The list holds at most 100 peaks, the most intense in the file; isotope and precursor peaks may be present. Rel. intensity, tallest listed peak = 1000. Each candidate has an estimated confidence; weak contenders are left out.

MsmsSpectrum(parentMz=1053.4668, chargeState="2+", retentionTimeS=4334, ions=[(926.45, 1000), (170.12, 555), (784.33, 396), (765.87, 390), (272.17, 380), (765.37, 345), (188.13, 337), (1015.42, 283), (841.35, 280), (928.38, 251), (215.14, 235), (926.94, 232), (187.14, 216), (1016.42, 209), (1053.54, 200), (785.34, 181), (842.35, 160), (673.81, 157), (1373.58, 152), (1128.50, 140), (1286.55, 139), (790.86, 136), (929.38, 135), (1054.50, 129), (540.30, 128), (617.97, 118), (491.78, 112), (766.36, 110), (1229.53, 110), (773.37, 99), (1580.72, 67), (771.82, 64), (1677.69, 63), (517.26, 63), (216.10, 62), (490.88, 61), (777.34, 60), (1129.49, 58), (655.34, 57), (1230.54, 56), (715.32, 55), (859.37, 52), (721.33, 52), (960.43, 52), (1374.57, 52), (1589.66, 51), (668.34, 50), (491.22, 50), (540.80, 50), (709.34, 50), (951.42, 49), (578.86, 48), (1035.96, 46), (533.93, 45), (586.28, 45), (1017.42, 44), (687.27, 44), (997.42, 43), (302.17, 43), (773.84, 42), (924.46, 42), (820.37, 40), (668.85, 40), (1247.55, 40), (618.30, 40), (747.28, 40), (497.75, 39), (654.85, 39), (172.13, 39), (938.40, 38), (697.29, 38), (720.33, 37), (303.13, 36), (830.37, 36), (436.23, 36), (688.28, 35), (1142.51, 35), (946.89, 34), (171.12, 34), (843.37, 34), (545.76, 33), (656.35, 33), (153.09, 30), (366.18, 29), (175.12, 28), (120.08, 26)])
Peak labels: y6 (687.27), y7 +P (784.33), y8 +G (841.35), y9 +S (928.38), y10 +S (1015.42), y11 +L (1128.50), y12 +T (1229.53), y13 +G (1286.55), y14 +S (1373.58), y16 +SE (1589.66), b2 +TL (215.14), b3 +S (302.17), b5 +QS (517.26), b8 +SES (820.37), y7-CH4SO (720.33), y10-CH4SO (951.42), y10-H2O (997.42), b6-H2O (586.28), b7-H2O (715.32), b9-H2O (859.37), b10-H2O (960.43), b13-H2O (1247.55), a2 (187.14), SQS internal (303.13), y7 M+1 (785.34), y9 M+1 (929.38), y10 M+1 (1016.42), y10 M+2 (1017.42), y11 M+1 (1129.49)
Leading candidate: TLSQSSESGTLSSGPPGHTM(ox)E
Match confidence: 0.99
Also possible: -
Modifications: oxidation on M20; Chemical formula: C84H136N24O37S; Intensity explained: 35%; Cleavages seen: 12 of 20; Protein: Protein NDRG2 (NDRG2, Q9UN36); Location: 348-368; Protein's organism: Homo sapiens; Order not fixed by the main ion series: T1-L2, Q4-S5, S6-E7, P16-E21

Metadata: Biological source: Homo sapiens. The sample: method: Q Exactive, LC-MS/MS. The peptide ions were fragmented by HCD.